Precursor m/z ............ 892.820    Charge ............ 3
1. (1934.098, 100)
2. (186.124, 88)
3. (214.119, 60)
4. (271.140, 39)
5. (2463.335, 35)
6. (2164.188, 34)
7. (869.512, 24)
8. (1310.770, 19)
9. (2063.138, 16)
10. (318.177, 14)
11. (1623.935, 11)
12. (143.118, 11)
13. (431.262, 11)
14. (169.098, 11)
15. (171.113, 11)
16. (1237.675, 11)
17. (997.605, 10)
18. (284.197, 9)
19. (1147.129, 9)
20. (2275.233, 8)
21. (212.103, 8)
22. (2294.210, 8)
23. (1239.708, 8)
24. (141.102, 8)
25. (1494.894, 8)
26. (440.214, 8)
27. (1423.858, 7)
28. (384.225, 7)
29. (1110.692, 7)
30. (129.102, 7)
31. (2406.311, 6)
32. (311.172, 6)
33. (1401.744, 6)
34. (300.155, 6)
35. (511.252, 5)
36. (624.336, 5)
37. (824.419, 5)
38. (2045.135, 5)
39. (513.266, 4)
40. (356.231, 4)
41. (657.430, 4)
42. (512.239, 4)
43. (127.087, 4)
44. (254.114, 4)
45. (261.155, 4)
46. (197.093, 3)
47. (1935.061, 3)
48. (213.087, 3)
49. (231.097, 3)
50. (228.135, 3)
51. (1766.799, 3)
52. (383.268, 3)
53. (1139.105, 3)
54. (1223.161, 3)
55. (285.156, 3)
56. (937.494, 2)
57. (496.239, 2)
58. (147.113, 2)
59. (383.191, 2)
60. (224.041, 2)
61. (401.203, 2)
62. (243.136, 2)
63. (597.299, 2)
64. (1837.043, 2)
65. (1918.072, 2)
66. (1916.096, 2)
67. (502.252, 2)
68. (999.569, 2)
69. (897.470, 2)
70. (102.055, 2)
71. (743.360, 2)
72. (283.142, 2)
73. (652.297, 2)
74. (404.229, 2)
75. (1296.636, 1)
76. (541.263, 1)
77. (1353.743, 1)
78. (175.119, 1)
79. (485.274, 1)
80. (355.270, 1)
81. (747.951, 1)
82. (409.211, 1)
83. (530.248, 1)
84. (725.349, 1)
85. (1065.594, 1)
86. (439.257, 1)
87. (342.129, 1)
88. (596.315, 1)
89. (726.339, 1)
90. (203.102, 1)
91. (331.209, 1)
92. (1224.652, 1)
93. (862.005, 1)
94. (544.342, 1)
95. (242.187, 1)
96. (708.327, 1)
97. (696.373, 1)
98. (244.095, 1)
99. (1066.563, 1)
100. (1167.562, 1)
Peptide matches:
1) NVGLETEPNVEAIAELKPDLIIGNK (prob. 99%)
Modifications: none; Formula: C118H198N30O40; Cleavages seen: 21 of 24; Protein match: Probable siderophore-binding lipoprotein YfiY (yfiY, O31567); Organism: Bacillus subtilis; Neutral mass: 2675.438 Da; Residues the ladder does not order: N1-V2, A14-E15, P18-D19
Fragment matches:
1934.098	y18
186.124	a2
214.119	b2
271.140	b3
2463.335	y23
2164.188	y20
869.512	y8
1310.770	y12
2063.138	y19
318.177	y3
1623.935	y15
143.118	int. GL-CO
431.262	y4
171.113	int. GL
997.605	y9
284.197	int. IIG
1147.129	y21^2
2275.233	y21-H2O
212.103	int. PN
1494.894	y14
440.214	int. EPNV
1423.858	y13
384.225	b4
1110.692	y10
129.102	y1-H2O
2406.311	y22
311.172	int. PNV
300.155	int. GLE
511.252	int. PNVEA
624.336	int. PNVEAI
2045.135	y19-H2O
513.266	b5
356.231	a4
657.430	y6
254.114	b3-NH3
261.155	y2
197.093	b2-NH3
213.087	int. PD
231.097	int. ET
1223.161	y23-H2O^2
285.156	int. IGN
496.239	b5-NH3
147.113	y1
401.203	int. GLET
243.136	int. LE
1837.043	y17
1916.096	y18-H2O
102.055	imm(E)
743.360	b7
485.274	a5
747.951	y14^2
725.349	b7-H2O
439.257	int. PDLI
203.102	int. ET-CO
862.005	y16^2
544.342	y5
242.187	int. LK

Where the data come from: The analysed material came from Bacillus subtilis subsp. subtilis str. 168. Sample conditions: strain: 168. The protease used was trypsin. Mass spectrometer used: Q Exactive.